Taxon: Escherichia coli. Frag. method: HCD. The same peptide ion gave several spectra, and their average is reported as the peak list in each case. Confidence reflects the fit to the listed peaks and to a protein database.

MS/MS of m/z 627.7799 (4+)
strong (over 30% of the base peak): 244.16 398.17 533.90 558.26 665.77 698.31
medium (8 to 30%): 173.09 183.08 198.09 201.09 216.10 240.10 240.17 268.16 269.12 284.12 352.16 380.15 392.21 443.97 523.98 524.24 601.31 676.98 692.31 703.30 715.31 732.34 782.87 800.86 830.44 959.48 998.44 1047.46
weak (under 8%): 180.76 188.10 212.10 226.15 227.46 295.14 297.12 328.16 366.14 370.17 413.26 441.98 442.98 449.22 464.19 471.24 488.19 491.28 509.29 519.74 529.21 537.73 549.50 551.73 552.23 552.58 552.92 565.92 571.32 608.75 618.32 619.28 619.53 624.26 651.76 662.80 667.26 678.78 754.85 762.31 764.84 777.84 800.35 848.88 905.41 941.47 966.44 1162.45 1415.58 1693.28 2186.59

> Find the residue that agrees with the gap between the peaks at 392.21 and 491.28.
The separation is 99.07, consistent with valine (V) at residue mass 99.07.

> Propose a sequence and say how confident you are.
EAGGTPGENMTM[Oxidation]DNKETTHVTGSK
P(correct): 0.98

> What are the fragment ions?
y4 = 392.21, y5 +V = 491.28, y8 +TTH = 830.44, y9 +E = 959.48, y11(2+) +NK = 601.31, y13(2+) +M[Oxidation]D = 732.34, y14(2+) +T = 782.87, y15(3+) +M = 565.92, y16(2+) +N = 905.41, y18(2+) +GE = 998.44, y19(3+) +P = 698.31, b2 +EA = 201.09, y9-18 = 941.47, y9-18(2+) = 471.24, y18-64(2+) = 966.44, b2-18 = 183.08, b3-18 = 240.10, b4-18 = 297.12, b5-18 = 398.17, b7-18 = 552.23, a2 = 173.09, internal GGT-18 = 198.09, internal GGT = 216.10, internal PGE = 284.12, internal PGENM = 529.21

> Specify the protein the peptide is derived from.
Uncharacterized protein YdjY (ydjY, P76220), residues 104 to 127.

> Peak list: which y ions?
y4, y5, y8, y9, y11, y13, y14, y15, y16, y18 and y19.

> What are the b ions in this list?
b2.

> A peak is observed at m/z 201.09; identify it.
The m/z 201.09 peak is b2, meaning the first 2 residues (EA), charge 1+.